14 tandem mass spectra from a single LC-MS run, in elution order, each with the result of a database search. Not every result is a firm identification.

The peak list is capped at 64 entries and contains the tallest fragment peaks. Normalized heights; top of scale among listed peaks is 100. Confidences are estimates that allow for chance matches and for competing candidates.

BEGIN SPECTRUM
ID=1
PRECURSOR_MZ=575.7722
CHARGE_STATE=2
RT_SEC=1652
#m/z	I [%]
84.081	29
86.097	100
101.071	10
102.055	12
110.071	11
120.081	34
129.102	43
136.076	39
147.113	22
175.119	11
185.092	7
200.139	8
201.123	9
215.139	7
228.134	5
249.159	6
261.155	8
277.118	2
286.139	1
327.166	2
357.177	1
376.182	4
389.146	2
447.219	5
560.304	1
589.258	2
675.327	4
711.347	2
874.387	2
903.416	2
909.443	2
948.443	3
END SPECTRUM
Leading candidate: TTSWDLAN(+0.98)NK
Assignment confidence: 90%
Also possible: TTSWDLANN(+0.98)K, probability 5%
Too few site-determining ions to place the modification firmly.
PTMs: deamidation on N8 | Mass error: -0.3 ppm
Fragment assignments, assuming the first: 147.113 = y1, 261.155 = y2, 376.182 = y3, 447.219 = y4, 560.304 = y5, 675.327 = y6, 948.443 = y8, 129.102 = y1-H2O, 185.092 = b2-H2O, 389.146 = internal SWD, 84.081 = imm. K-NH3, 86.097 = imm. L/I

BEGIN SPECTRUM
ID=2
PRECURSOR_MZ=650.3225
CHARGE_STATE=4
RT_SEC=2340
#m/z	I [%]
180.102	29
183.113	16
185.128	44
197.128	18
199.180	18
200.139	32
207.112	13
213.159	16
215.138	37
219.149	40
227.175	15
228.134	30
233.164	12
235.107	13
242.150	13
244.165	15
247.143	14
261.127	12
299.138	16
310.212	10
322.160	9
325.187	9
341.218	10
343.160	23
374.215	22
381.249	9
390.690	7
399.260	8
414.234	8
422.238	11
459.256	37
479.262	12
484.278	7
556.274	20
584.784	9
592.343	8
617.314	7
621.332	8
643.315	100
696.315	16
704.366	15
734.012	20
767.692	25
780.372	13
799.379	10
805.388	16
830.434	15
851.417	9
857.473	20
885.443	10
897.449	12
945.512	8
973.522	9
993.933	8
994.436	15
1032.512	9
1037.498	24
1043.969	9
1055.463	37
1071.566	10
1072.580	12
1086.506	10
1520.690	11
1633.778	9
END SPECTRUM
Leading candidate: AILTLVNNDDRDSYNLHPGDAQR with an M+1 precursor
Assignment confidence: 35%
Also possible: AILTLVN(+0.98)NDDRDSYNLHPGDAQR, probability 20%; AILTLVNN(+0.98)DDRDSYNLHPGDAQR, probability 15%; AILTLVNNDDRDSYN(+0.98)LHPGDAQR, probability 15%
Fragment assignments, assuming the first: 374.215 = y3, 643.315 = y6, 322.160 = y6²⁺, 780.372 = y7, 390.690 = y7²⁺, 993.933 = y17²⁺, 185.128 = b2, 399.260 = b4, 381.249 = b4-H2O, 994.436 = y17²⁺+i

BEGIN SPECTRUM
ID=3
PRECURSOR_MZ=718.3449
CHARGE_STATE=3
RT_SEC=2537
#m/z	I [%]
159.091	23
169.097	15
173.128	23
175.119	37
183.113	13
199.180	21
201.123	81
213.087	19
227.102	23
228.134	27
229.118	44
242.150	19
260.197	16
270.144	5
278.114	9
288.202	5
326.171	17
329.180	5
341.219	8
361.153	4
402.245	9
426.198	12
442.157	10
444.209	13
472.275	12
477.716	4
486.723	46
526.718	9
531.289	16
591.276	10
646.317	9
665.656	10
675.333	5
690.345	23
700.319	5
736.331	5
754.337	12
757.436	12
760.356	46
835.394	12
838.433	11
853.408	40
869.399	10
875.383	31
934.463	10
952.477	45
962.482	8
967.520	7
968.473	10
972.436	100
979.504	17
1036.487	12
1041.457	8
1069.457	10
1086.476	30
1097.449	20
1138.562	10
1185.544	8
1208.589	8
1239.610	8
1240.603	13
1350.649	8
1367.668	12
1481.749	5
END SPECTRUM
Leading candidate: VPSGTTYYVVNPDNN(+0.98)ENLR
Assignment confidence: 95%
PTMs: deamidation on N15 | Mass error: +2.6 ppm
Fragment assignments: 175.119 = y1, 288.202 = y2, 402.245 = y3, 531.289 = y4, 646.317 = y5, 760.356 = y6, 875.383 = y7, 972.436 = y8, 486.723 = y8²⁺, 1086.476 = y9, 1185.544 = y10, 869.399 = b8, 968.473 = b9, 477.716 = y8-H2O²⁺, 1069.457 = y9-NH3, 426.198 = internal YYV, 442.157 = internal PDNN(+0.98), 444.209 = internal PSGTT

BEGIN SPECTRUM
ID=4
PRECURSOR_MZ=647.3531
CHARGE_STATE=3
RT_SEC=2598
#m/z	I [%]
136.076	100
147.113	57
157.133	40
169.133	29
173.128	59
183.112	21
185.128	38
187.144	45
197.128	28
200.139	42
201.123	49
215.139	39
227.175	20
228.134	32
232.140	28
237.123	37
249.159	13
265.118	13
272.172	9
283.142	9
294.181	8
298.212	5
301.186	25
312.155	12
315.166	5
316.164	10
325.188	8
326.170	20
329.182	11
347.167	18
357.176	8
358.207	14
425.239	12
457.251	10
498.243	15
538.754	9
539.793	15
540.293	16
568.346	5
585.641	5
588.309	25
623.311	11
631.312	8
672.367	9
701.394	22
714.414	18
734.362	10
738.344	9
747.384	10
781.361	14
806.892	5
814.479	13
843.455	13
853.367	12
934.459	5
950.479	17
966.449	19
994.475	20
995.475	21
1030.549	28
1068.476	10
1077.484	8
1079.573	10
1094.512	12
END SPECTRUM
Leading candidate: ALPVEVTN(+0.98)GTLEGDIKPGK with an M+1 precursor
Assignment confidence: 55%
Fragment assignments: 147.113 = y1, 301.186 = y3, 714.414 = y7, 843.455 = y8, 585.641 = y17³⁺, 185.128 = b2, 157.133 = a2

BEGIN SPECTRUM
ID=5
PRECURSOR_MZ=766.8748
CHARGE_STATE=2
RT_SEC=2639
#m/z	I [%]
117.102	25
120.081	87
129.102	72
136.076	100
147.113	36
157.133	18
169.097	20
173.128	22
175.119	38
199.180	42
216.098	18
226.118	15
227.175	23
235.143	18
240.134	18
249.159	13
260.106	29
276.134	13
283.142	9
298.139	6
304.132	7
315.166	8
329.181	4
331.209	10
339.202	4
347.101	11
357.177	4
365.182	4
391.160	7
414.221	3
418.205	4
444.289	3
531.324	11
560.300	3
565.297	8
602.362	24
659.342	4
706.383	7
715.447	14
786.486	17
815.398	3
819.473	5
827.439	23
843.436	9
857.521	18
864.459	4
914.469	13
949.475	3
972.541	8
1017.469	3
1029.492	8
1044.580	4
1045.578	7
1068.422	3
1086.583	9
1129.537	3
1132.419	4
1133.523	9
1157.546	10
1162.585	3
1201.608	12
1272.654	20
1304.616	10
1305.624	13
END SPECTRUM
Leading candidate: VC(+57.02)ADNDAAIASIVGR with an M+1 precursor
Assignment confidence: 90%
PTMs: carbamidomethylation on C2
Fragment assignments: 175.119 = y1, 331.209 = y3, 444.289 = y4, 531.324 = y5, 602.362 = y6, 715.447 = y7, 786.486 = y8, 857.521 = y9, 972.541 = y10, 1086.583 = y11, 1201.608 = y12, 1272.654 = y13, 260.106 = b2, 347.101 = internal C(+57.02)AD

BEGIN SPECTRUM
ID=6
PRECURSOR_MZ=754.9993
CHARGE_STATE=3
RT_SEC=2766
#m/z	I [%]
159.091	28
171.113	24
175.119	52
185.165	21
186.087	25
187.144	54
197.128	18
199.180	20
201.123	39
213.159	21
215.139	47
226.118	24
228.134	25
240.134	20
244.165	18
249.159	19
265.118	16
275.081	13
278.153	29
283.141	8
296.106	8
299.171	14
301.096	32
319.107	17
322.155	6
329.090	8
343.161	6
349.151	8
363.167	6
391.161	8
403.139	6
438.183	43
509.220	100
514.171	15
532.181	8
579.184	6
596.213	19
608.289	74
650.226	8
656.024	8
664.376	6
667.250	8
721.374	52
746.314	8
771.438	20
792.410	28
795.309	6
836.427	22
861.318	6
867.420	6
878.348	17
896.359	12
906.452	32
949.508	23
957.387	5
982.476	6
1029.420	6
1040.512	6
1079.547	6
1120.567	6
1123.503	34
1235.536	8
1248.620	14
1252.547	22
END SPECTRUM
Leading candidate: ASC(+57.02)YNAQTIEGC(+57.02)NALVAC(+57.02)MK with an M+2 precursor
Assignment confidence: 99%
PTMs: carbamidomethylation on C3, carbamidomethylation on C12 and carbamidomethylation on C18
Fragment assignments: 278.153 = y2, 438.183 = y3, 509.220 = y4, 608.289 = y5, 721.374 = y6, 792.410 = y7, 906.452 = y8, 1123.503 = y10, 1252.547 = y11, 319.107 = b3, 596.213 = b5, 667.250 = b6, 795.309 = b7, 896.359 = b8, 301.096 = b3-H2O, 579.184 = b5-NH3, 650.226 = b6-NH3, 878.348 = b8-H2O, 171.113 = internal VA, 185.165 = internal LV-CO, 186.087 = internal NA, 187.144 = internal TI-CO, 197.128 = internal TI-H2O, 213.159 = internal LV, 215.139 = internal TI, 275.081 = internal C(+57.02)N, 299.171 = internal NAL, 349.151 = internal YNA, 403.139 = internal GC(+57.02)NA

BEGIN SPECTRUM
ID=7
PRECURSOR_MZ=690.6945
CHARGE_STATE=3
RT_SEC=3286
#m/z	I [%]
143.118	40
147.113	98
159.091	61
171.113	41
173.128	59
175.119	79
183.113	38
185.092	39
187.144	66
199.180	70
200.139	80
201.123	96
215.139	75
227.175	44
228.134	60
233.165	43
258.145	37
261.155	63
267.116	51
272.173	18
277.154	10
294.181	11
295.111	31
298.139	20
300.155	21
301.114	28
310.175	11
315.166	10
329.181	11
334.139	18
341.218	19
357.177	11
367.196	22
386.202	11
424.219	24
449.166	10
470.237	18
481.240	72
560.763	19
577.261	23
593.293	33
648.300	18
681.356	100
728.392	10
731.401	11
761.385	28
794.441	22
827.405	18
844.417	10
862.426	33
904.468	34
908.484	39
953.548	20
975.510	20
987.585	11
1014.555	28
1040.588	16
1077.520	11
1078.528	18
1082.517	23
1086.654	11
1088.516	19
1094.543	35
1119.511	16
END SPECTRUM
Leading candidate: AKDFDAITIGENISIGYNK with an M+1 precursor
Assignment confidence: 99%
PTMs: none
Fragment assignments: 147.113 = y1, 261.155 = y2, 424.219 = y3, 481.240 = y4, 681.356 = y6, 794.441 = y7, 908.484 = y8, 1094.543 = y10, 200.139 = b2, 315.166 = b3, 577.261 = b5, 648.300 = b6, 761.385 = b7, 862.426 = b8, 975.510 = b9, 1077.520 = y10-NH3, 183.113 = b2-NH3, 298.139 = b3-NH3, 844.417 = b8-H2O, 258.145 = internal SIG, 300.155 = internal DAI, 301.114 = internal GEN, 334.139 = internal FDA, 357.177 = internal ENI, 449.166 = internal DFDA, 1078.528 = y10-NH3+i

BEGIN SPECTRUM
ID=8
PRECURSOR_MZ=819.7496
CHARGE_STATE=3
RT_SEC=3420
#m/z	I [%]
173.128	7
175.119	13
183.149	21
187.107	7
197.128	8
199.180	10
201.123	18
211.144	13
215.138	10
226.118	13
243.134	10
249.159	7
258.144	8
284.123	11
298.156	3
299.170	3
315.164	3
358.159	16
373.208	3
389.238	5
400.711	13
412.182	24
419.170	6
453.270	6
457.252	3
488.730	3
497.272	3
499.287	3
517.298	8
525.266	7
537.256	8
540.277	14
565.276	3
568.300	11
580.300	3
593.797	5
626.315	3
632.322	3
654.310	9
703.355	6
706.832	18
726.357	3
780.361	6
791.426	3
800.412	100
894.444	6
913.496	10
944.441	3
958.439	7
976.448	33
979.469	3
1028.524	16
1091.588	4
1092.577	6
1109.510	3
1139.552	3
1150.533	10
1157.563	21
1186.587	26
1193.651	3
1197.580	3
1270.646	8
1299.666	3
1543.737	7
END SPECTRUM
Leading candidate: YSWKPEGGAPIIEDIPADQLEK with an M+1 precursor
Assignment confidence: 99%
PTMs: none
Fragment assignments: 389.238 = y3, 517.298 = y4, 632.322 = y5, 703.355 = y6, 800.412 = y7, 400.711 = y7²⁺, 913.496 = y8, 457.252 = y8²⁺, 1028.524 = y9, 1157.563 = y10, 1270.646 = y11, 565.276 = b4, 976.448 = b9, 488.730 = b9²⁺, 537.256 = b10²⁺, 1186.587 = b11, 593.797 = b11²⁺, 1299.666 = b12, 1543.737 = b14, 258.144 = y2-H2O, 499.287 = y4-H2O, 1139.552 = y10-H2O, 419.170 = b3-H2O, 958.439 = b9-H2O, 183.149 = internal PI-CO, 211.144 = internal PI, 215.138 = internal IE-CO, 226.118 = internal GAP, 243.134 = internal IE, 284.123 = internal PEG, 358.159 = internal IED, 412.182 = internal PADQ, 453.270 = internal PIIE, 525.266 = internal PADQL, 568.300 = internal PIIED, 654.310 = internal PADQLE

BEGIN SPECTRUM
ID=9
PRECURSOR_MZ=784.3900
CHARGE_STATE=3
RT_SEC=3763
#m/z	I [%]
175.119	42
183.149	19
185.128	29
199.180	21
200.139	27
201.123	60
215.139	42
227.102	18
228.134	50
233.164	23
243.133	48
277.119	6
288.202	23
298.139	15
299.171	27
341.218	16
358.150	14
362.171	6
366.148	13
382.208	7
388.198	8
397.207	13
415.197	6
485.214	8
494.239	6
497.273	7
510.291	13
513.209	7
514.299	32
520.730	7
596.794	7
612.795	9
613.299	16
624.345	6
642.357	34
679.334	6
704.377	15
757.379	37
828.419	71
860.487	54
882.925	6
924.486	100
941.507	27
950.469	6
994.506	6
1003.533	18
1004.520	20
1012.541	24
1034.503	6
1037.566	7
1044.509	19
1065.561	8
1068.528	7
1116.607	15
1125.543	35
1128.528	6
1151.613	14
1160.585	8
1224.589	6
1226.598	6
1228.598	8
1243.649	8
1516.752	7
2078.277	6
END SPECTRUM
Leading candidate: ALNPYTQNAAFM(+15.99)ALADQPEIR with an M+1 precursor
Assignment confidence: 95%
PTMs: oxidation on M12
Fragment assignments: 175.119 = y1, 288.202 = y2, 514.299 = y4, 642.357 = y5, 757.379 = y6, 828.419 = y7, 941.507 = y8, 1012.541 = y9, 185.128 = b2, 299.171 = b3, 1044.509 = b10, 497.273 = y4-NH3, 624.345 = y5-H2O, 924.486 = y8-NH3, 362.171 = internal PYT, 366.148 = internal AFM(+15.99)

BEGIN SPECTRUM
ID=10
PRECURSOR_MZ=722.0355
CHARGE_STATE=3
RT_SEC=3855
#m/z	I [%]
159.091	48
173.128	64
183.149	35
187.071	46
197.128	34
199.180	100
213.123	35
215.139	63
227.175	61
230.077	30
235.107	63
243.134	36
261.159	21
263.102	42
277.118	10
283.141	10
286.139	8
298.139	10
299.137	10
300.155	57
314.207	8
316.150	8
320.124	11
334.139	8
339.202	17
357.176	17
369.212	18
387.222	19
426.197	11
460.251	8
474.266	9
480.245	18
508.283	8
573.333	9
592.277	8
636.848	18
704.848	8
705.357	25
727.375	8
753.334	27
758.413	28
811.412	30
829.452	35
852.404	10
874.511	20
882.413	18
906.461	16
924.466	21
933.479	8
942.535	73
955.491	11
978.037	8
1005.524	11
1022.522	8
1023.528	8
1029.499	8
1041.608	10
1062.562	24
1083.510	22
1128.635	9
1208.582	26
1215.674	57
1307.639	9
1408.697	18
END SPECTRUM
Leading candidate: N(+0.98)ALLENVTVAEDGKIDFADK with an M+1 precursor
Assignment confidence: 65%
Fragment assignments: 480.245 = y4, 298.139 = y5²⁺, 1208.582 = y11, 1307.639 = y12, 1408.697 = y13, 704.848 = y13²⁺, 811.412 = y15²⁺, 187.071 = b2, 300.155 = b3, 955.491 = b9, 316.150 = y3-NH3, 705.357 = y13²⁺+i

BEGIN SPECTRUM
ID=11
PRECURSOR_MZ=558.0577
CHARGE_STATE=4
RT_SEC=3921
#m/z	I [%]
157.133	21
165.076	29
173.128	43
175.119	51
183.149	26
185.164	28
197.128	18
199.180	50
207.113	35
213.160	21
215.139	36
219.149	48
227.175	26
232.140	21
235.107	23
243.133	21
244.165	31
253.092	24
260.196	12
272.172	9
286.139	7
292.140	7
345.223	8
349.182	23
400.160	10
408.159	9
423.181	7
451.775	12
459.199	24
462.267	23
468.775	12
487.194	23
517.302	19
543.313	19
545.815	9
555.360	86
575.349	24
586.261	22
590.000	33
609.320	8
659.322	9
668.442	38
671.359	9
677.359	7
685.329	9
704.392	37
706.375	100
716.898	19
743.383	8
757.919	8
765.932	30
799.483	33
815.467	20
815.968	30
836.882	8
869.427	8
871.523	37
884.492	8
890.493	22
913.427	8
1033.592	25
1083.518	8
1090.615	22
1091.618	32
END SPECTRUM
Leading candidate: ISMDHVINNLGPHMLPLIGR with an M+2 precursor
Assignment confidence: 75%
Also possible: ISMDHVIN(+0.98)NLGPHMLPLIGR with an M+1 precursor, probability 10%; ISMDHVINN(+0.98)LGPHMLPLIGR with an M+1 precursor, probability 5%
A deamidated peptide is hard to tell from a heavier isotope of the unmodified one.
Fragment assignments, assuming the first: 175.119 = y1, 232.140 = y2, 345.223 = y3, 555.360 = y5, 668.442 = y6, 799.483 = y7, 468.775 = y8²⁺, 1033.592 = y9, 517.302 = y9²⁺, 1090.615 = y10, 545.815 = y10²⁺, 173.128 = a2, 292.140 = internal GPH, 423.181 = internal GPHM, 1091.618 = y10+i

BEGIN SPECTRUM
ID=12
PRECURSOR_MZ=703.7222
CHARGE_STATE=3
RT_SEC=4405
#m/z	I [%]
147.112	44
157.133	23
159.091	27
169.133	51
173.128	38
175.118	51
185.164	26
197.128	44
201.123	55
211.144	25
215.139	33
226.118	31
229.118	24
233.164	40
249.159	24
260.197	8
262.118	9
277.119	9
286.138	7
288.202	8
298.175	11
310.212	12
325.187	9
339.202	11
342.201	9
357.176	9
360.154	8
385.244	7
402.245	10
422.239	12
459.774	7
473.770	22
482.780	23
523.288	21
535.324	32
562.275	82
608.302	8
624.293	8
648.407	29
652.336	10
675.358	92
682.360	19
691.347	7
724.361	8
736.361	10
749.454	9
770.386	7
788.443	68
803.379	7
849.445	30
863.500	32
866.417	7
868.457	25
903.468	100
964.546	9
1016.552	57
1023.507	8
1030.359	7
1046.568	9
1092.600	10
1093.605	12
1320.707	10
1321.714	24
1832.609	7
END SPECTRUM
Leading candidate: LPQPVLTNTQLDILC(+57.02)NIR with an M+1 precursor
Assignment confidence: 99%
PTMs: carbamidomethylation on C15
Fragment assignments: 175.118 = y1, 288.202 = y2, 402.245 = y3, 562.275 = y4, 675.358 = y5, 788.443 = y6, 903.468 = y7, 1016.552 = y8, 211.144 = b2, 339.202 = b3, 535.324 = b5, 648.407 = b6, 749.454 = b7, 863.500 = b8, 964.546 = b9, 1092.600 = b10, 1320.707 = b12, 169.133 = internal PV-CO, 197.128 = internal PV, 201.123 = internal LD-CO, 215.139 = internal LT, 226.118 = internal PQ, 229.118 = internal LD, 310.212 = internal PVL, 325.187 = internal QPV, 342.201 = internal LDI, 357.176 = internal QLD, 422.239 = internal PQPV, 1093.605 = b10+i, 1321.714 = b12+i

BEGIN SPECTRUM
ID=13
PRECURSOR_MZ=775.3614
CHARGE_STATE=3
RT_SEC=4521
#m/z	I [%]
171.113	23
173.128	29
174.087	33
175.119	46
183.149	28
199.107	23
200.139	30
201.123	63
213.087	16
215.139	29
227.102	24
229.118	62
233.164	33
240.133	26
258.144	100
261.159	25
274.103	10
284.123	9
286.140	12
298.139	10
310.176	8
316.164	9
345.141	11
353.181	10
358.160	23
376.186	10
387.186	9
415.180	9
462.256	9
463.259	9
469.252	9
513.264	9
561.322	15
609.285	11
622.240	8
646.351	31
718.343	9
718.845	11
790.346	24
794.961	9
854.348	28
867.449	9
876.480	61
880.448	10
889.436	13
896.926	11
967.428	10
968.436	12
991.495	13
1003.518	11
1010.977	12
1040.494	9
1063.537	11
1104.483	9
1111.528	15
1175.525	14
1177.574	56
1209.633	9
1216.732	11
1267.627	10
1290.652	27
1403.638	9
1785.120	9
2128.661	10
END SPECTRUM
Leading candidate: NSTDLEDLFIAHISGM(+15.99)DAMAR with an M+1 precursor
Assignment confidence: 55%
Also possible: NSTDLEDLFIAHISGMDAM(+15.99)AR with an M+1 precursor, probability 30%
Too few site-determining ions to place the modification firmly.
Fragment assignments, assuming the first: 175.119 = y1, 854.348 = y8, 967.428 = y9, 1104.483 = y10, 1175.525 = y11, 718.343 = y13²⁺, 896.926 = y16²⁺, 1010.977 = y18²⁺, 790.346 = y8-CH4SO, 1040.494 = y10-CH4SO, 1111.528 = y11-CH4SO, 174.087 = a2, 718.845 = y13²⁺+i, 968.436 = y9+i

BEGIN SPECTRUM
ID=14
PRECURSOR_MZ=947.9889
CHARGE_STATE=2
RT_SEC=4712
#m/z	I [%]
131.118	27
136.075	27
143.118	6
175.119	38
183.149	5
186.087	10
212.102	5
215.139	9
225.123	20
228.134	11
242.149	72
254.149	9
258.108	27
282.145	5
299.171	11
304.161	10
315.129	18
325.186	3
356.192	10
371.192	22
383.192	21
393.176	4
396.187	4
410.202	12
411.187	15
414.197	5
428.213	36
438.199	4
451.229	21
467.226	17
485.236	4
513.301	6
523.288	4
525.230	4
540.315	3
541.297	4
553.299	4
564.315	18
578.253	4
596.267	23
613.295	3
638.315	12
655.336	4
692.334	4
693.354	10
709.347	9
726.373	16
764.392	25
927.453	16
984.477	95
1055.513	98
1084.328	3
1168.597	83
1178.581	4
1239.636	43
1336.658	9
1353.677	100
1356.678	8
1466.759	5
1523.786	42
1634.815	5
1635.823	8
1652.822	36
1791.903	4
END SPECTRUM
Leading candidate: IQEGINALAGYAEIFER with an M+1 precursor
Assignment confidence: 99%
PTMs: none
Fragment assignments: 175.119 = y1, 304.161 = y2, 451.229 = y3, 564.315 = y4, 693.354 = y5, 764.392 = y6, 927.453 = y7, 984.477 = y8, 1055.513 = y9, 1168.597 = y10, 1239.636 = y11, 1353.677 = y12, 1466.759 = y13, 1523.786 = y14, 1652.822 = y15, 242.149 = b2, 371.192 = b3, 428.213 = b4, 541.297 = b5, 655.336 = b6, 726.373 = b7, 1336.658 = y12-NH3, 1634.815 = y15-H2O, 225.123 = b2-NH3, 410.202 = b4-H2O, 411.187 = b4-NH3, 523.288 = b5-H2O, 638.315 = b6-NH3, 709.347 = b7-NH3, 513.301 = a5, 186.087 = internal NA, 228.134 = internal IN, 258.108 = internal QE, 299.171 = internal INA, 315.129 = internal QEG, 356.192 = internal GINA, 414.197 = internal EGIN, 136.075 = imm. Y, 1635.823 = y15-H2O+i

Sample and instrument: Peptides were produced with trypsin as the protease. Mass spectrometer used: Q Exactive HF.